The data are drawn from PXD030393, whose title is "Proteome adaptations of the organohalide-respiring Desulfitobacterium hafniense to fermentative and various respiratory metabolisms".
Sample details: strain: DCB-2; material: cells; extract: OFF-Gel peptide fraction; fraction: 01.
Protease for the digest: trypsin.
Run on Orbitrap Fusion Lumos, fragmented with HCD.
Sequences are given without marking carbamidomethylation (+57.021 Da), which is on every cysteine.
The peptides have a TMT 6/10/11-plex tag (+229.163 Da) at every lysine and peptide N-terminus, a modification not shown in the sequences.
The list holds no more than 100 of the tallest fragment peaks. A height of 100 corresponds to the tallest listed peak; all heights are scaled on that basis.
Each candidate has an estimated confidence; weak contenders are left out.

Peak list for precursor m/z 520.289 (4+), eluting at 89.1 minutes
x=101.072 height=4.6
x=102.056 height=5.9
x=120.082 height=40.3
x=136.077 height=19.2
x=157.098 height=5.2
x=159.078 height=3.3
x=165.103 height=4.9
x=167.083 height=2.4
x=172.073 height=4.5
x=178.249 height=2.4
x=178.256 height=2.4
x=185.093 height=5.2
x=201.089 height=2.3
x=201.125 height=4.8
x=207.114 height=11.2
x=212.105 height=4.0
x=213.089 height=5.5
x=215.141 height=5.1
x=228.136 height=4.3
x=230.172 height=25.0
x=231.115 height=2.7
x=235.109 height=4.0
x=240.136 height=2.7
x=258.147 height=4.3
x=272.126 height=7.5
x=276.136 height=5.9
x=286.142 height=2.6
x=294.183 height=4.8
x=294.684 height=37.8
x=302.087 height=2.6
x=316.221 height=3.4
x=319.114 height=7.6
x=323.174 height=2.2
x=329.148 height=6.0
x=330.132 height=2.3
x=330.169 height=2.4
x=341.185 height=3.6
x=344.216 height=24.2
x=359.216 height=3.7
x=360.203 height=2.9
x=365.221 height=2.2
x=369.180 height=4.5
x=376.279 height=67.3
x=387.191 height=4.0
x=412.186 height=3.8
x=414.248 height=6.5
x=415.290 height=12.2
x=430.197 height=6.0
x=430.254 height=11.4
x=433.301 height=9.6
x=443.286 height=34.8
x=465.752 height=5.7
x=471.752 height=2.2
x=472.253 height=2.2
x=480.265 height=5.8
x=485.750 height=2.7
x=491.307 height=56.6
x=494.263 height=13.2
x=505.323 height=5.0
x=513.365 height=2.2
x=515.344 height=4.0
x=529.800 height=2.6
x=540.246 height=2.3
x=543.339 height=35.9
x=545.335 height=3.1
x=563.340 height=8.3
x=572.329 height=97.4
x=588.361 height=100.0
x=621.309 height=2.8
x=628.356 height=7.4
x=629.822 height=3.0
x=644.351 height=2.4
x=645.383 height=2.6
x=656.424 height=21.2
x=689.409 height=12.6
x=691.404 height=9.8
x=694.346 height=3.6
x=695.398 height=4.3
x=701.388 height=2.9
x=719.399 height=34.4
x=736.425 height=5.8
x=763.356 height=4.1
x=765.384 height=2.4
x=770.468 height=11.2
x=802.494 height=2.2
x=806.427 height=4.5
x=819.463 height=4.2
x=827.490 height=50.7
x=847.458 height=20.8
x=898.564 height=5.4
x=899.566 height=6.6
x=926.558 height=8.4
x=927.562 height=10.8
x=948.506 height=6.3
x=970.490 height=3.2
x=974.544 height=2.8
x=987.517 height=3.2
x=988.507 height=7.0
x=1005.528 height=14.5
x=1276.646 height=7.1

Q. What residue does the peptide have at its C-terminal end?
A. Lysine, written K.

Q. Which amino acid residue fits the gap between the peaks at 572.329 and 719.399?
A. The spacing of 147.070 matches phenylalanine (F), whose residue mass is 147.068.

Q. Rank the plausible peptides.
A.
1. NVEFQTGVGDITPDK - 99%

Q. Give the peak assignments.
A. y1 376.28, y2 491.31, y3 588.36, y3^2 294.68, y4 689.41, y5 802.49, y7 974.54, b1 344.22, b2 443.29, b3 572.33, b4 719.40, b5 847.46, b6 948.51, b7 1005.53, b10 1276.65, b4-18 701.39, b7-18 987.52, b7-17 988.51, a1 316.22, a2 415.29, a4 691.40, a5 819.46, internal-GV 157.10, internal-TG 159.08, internal-PD-28 185.09, internal-PD 213.09, internal-IT 215.14, internal-TGV-18 240.14, internal-TGV 258.15, internal-VGD 272.13, internal-FQ 276.14, internal-GDI 286.14, internal-GVGD 329.15, internal-DIT 330.17, internal-GDIT 387.19, imm Q 101.07, imm E 102.06, imm F 120.08, whole tag 230.17

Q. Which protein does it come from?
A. Putative cell wall binding repeat 2-containing protein (Dhaf_4483, B8FWI6), residues 444 to 458.

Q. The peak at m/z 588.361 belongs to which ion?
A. mz=588.361; ion=y3; description=the last 3 residues (PDK), charge 1+

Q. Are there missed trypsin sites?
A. Count: 0.